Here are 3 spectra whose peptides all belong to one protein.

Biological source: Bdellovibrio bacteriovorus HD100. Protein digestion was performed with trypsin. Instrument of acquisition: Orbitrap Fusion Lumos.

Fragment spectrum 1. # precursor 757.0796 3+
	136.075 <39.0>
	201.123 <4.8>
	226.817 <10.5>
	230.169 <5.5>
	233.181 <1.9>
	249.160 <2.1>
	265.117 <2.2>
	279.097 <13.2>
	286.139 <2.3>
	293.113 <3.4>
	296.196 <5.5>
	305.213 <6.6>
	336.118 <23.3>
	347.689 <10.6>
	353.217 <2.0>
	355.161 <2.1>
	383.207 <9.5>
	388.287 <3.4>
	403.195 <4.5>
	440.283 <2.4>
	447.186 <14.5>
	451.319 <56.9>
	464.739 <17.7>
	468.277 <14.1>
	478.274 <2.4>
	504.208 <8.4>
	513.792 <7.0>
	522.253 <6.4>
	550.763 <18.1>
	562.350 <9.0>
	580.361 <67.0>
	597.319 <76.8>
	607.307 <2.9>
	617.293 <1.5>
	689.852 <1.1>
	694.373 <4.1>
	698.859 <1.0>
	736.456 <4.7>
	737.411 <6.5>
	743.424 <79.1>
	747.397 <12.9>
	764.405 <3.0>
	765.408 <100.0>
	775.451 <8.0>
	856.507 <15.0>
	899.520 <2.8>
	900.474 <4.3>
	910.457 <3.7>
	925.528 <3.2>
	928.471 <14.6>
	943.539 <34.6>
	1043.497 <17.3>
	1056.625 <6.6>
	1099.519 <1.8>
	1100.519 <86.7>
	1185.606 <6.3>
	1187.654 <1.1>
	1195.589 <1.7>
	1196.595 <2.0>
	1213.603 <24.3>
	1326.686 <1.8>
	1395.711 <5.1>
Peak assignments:
451.32  y1 +K[TMTpro]
580.36  y2 +E
743.42  y3 +Y
856.51  y4 +L
943.54  y5 +S
1056.63  y6 +I
468.28  b1 +[TMTpro]-Y
597.32  b2 +E
694.37  b3 +P
765.41  b4 +A
928.47  b5 +Y
1043.50  b6 +D
1100.52  b7 +G
1213.60  b8 +L
1326.69  b9 +I
562.35  y2-H2O
925.53  y5-H2O
747.40  b4-H2O
910.46  b5-H2O
1195.59  b8-H2O
1395.71  b10-H2O
440.28  a1
737.41  a4
900.47  a5
1185.61  a8
201.12  IS internal
265.12  YE-CO internal
279.10  YD internal
286.14  DGL internal
293.11  YE internal
336.12  YDG internal
447.19  PAYD internal
504.21  PAYDG internal
617.29  PAYDGL internal
136.08  imm. Y
305.21  whole tag
1196.60  b8-H2O iso1
Plausible peptides:
* [TMTpro]-YEPAYDGLISLYEK[TMTpro], 99%

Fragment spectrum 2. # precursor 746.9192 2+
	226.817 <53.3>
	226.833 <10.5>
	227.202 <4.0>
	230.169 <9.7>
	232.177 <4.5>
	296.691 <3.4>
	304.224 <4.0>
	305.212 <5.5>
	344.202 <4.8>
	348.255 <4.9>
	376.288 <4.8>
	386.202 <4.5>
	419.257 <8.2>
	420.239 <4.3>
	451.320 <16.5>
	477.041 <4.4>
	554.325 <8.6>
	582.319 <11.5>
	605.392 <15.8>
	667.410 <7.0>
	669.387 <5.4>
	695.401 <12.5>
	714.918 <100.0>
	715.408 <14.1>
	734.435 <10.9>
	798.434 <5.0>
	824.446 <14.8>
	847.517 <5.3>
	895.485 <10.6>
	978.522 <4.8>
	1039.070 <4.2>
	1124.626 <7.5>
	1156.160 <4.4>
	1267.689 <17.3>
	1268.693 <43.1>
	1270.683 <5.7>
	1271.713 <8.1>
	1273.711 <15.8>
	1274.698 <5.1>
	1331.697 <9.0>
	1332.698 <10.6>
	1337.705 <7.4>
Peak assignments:
451.32  y1 +K[TMTpro]
669.39  y3 +AM[Oxidation]
798.43  y4 +E
419.26  b1 +[TMTpro]-N
582.32  b2 +Y
695.40  b3 +I
824.45  b4 +E
895.49  b5 +A
605.39  y3-CH4SO
734.44  y4-CH4SO
847.52  y5-CH4SO
978.52  b6-CH4SO
554.33  a2
667.41  a3
714.92  p-CH4SO^2
305.21  whole tag
Plausible peptides:
* [TMTpro]-NYIEAM[Oxidation]K[TMTpro], 99%

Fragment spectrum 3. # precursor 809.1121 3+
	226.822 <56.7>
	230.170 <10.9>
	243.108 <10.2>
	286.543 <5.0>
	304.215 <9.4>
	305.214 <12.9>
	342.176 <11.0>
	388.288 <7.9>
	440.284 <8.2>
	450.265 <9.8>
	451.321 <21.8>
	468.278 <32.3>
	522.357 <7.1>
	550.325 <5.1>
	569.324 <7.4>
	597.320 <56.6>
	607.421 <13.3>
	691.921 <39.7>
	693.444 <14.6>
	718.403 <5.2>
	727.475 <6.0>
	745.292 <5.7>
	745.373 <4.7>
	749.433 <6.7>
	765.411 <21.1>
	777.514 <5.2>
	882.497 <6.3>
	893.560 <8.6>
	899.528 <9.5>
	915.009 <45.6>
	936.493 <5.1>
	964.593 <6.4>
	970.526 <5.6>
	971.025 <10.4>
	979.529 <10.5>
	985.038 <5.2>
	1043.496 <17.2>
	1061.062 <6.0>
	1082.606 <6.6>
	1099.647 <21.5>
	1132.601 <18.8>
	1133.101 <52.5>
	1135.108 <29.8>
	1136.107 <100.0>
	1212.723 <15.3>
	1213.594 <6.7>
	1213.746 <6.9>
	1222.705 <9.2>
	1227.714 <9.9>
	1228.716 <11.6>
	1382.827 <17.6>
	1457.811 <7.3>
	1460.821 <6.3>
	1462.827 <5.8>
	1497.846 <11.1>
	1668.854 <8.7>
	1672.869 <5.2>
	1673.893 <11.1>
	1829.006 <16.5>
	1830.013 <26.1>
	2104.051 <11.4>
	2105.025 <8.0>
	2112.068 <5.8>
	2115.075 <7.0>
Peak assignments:
607.42  y2 +K[TMTpro]R
304.22  y2^2
899.53  y4 +YE
450.27  y4^2
1099.65  y6 +SL
550.33  y6^2
1212.72  y7 +I
1382.83  y9 +GL
691.92  y9^2
1497.85  y10 +D
749.43  y10^2
1829.01  y13 +PAY
915.01  y13^2
979.53  y14^2 +E
468.28  b1 +[TMTpro]-Y
597.32  b2 +E
765.41  b4 +PA
1043.50  b6 +YD
1213.59  b8 +GL
882.50  y4-NH3
1082.61  y6-NH3
970.53  y14-H2O^2
971.03  y14-NH3^2
440.28  a1
569.32  a2
305.21  whole tag
1830.01  y13 iso1
Plausible peptides:
* [TMTpro]-YEPAYDGLISLYEK[TMTpro]R, 99%

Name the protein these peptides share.
Probable O-linked GlcNAc transferase (Bd3840, Q6MGT2).

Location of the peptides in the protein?
YEPAYDGLISLYEK (239-252), YEPAYDGLISLYEKR (239-253), NYIEAMK (359-365).

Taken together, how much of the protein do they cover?
22 of 443 residues; coverage 5%.